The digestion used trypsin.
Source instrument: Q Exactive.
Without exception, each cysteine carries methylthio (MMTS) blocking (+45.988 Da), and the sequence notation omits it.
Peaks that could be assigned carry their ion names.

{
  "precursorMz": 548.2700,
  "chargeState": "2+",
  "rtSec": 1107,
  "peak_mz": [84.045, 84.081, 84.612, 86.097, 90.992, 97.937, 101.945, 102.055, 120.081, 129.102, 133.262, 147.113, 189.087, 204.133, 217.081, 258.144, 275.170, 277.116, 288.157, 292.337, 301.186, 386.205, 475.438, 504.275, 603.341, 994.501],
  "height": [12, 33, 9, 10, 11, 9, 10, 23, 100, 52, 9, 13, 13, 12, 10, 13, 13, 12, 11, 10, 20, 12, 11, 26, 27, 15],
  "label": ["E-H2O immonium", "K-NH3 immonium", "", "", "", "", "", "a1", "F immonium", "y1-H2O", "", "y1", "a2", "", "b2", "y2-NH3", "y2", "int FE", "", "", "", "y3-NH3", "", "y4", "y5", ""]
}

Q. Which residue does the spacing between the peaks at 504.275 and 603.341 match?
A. The interval measures 99.066 and matches valine (V), residue mass 99.068.

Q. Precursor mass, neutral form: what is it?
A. Using (m/z − 1.00728) × 2, the mass is 1094.525 Da.

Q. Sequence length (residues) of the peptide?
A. Number of residues: 9.

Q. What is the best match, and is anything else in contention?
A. ESFEVTQQK
Confidence: very high, 99%

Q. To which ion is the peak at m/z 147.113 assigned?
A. At m/z 147.113 the ion is y1, which denotes the last residue (K), charge 1+.

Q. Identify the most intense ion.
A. Assignment for m/z 120.081: F immonium, i.e. the immonium ion of phenylalanine.